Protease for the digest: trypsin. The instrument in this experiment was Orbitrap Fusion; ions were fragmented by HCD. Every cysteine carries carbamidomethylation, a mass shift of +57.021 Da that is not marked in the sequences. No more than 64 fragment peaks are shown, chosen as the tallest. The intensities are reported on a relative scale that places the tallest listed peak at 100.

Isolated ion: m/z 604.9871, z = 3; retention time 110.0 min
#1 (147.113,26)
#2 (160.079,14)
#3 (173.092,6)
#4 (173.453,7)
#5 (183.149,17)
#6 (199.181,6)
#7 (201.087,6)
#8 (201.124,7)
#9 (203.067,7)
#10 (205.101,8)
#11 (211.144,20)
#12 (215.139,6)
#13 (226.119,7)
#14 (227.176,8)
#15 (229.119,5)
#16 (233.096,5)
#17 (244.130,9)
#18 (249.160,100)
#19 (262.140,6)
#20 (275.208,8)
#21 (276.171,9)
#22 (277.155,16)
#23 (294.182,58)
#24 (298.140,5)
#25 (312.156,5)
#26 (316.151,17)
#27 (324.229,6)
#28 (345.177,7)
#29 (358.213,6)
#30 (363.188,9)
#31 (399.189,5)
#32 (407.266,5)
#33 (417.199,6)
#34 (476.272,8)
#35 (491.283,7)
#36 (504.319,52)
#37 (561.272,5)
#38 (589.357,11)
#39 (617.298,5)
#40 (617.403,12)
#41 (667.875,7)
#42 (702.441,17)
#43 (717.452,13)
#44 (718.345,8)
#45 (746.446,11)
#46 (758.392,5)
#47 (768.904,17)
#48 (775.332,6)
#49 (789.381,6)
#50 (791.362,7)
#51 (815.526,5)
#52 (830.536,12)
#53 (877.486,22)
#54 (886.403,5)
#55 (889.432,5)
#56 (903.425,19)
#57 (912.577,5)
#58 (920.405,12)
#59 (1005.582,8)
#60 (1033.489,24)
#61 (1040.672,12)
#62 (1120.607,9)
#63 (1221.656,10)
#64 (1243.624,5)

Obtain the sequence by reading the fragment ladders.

For precursor m/z 604.9871 and charge 3+: neutral mass 1811.939 Da.

y-ion ladder, read starting at the C-terminus, from H2O plus a proton (19.018):
y1 147.113: +128.095 = K
y2 294.182: +147.069 = F
y3 407.266: +113.084 = L/I
y4 504.319: +97.053 = P
y5 617.403: +113.084 = L/I
y6 746.446: +129.043 = E
y7 877.486: +131.040 = M
y8 1005.582: +128.096 = K
y9 1120.607: +115.025 = D
y10 1221.656: +101.049 = T
Taking the last y ion from MH+ leaves 591.29 = residues not identified by this step

Putting the steps together: <591.29>TDKMELPLFK. This is not a full sequence. Each L may be isoleucine.

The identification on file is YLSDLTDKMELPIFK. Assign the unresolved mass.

591.29 = YLSDL (calculated 591.290)
Total: 1811.938 Da calculated, 1811.939 Da from the precursor.

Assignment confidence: 0.99
Annotation:
147.113: y1
294.182: y2
407.266: y3
504.319: y4
617.403: y5
746.446: y6
877.486: y7
1005.582: y8
1120.607: y9
1221.656: y10
667.875: y11 2+
768.904: y13 2+
277.155: b2
276.171: y2-H2O
249.160: a2
183.149: int(LP-CO)
201.124: int(LS)
203.067: int(SD)
211.144: int(LP)
215.139: int(LT)
229.119: int(DL)
244.130: int(DK)
298.140: int(LSD-H2O)
316.151: int(LSD)
324.229: int(LPI)
345.177: int(TDK)
358.213: int(PIF)
417.199: int(SDLT)